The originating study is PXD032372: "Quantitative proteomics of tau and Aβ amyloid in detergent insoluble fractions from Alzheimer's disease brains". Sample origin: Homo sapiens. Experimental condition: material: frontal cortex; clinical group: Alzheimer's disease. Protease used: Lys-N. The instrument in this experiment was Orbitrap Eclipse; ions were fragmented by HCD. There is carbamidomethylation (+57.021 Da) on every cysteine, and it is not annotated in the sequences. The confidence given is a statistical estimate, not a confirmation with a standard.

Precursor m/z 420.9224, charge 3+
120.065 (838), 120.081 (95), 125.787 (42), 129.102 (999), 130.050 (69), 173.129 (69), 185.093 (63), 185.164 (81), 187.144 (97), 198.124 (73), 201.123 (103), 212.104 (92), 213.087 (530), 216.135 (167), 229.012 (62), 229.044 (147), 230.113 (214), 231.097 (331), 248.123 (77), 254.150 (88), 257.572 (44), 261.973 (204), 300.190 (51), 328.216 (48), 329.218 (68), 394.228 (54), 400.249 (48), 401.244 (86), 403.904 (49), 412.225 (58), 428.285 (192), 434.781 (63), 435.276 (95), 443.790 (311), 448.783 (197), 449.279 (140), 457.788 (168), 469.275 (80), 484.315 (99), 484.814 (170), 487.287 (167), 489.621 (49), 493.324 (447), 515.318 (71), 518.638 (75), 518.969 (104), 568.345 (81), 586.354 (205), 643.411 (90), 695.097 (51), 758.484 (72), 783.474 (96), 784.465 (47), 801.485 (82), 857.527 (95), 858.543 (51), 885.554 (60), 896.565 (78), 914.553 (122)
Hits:
  KSLVSKGTLVQT (99%)
PTMs: none | Explained intensity: 37% | Bonds covered: 9 of 11 | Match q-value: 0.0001 | Order not shown by the fragments: K1-S2, G7-T8
Peak annotations: y1 120.065, b2-H2O 198.124, b2 216.135, y2-H2O 230.113, y2-NH3 231.097, y2 248.123, internal-SLV 300.190, b3 329.218, b8 2+ 401.244, b4 428.285, b9-H2O 2+ 448.783, b9-NH3 2+ 449.279, b9 2+ 457.788, b5 515.318, b6 643.411, b8-H2O 783.474, b8-NH3 784.465, b8 801.485, b9-H2O 896.565, b9 914.553